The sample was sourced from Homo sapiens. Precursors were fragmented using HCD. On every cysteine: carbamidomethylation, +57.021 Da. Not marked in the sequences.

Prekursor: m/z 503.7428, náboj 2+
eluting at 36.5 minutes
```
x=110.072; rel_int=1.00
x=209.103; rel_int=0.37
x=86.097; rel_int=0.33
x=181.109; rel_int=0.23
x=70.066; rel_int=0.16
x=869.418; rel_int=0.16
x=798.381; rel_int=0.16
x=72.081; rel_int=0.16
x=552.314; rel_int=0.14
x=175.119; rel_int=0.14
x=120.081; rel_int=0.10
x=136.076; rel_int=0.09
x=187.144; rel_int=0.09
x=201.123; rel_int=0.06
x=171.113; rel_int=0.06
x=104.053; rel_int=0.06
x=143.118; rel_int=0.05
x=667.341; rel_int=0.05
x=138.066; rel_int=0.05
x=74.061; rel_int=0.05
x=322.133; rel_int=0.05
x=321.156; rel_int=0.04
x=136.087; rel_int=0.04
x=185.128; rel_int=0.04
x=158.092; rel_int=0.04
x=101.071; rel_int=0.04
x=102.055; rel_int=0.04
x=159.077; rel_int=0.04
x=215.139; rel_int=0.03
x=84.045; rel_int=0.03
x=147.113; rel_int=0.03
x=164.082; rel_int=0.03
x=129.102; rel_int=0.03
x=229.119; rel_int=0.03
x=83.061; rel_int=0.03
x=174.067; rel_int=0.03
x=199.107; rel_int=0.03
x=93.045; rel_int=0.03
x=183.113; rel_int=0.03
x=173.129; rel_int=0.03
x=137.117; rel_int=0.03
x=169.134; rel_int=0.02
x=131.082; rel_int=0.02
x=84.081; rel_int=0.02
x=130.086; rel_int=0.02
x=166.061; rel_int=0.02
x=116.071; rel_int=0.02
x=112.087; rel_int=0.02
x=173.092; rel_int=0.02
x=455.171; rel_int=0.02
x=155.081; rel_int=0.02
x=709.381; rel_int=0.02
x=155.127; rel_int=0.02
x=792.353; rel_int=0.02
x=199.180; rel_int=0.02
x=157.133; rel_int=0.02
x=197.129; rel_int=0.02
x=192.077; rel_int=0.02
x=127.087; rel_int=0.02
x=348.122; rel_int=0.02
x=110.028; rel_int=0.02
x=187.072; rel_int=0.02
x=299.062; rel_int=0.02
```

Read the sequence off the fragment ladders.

Converting the precursor at m/z 503.7428 (2+) to neutral mass gives 1005.471 Da.

y series | from C-terminus | start H2O + H+ (19.018):
y1 175.119: +156.101 = R
y ion 552.314: +377.195 = a stretch that the mass alone does not identify
y ion 667.341: +115.027 = D
y ion 798.381: +131.040 = M
y ion 869.418: +71.037 = A
MH+ minus the last y ion: 137.06 = H

Here is the b series, read from the N-terminus and starting from a proton (1.007):
b2 209.103: +208.096 = a gap consistent with A + H
b4 455.171: +246.068 = a gap consistent with D + M

So far the sequence reads HAMD[377.195 Da]R, with masses in place of the unread parts.

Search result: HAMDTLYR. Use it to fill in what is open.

The gap of 377.195 is TLY, calculated 377.195.
Total: 1005.470 Da calculated, 1005.471 Da from the precursor.

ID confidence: confident
Fragment ions:
immonium T: 74.061
immonium L/I: 86.097
immonium M: 104.053
immonium H: 110.072
immonium R-NH3: 112.087
immonium Y: 136.076
y1-NH3: 158.092
y1: 175.119
a2: 181.109
int TL-CO: 187.144
int TL-H2O: 197.129
b2: 209.103
int TL: 215.139
y2-NH3: 321.156
b3-H2O: 322.133
int MDT: 348.122
b4: 455.171
y4: 552.314
y5: 667.341
y6: 798.381
y7: 869.418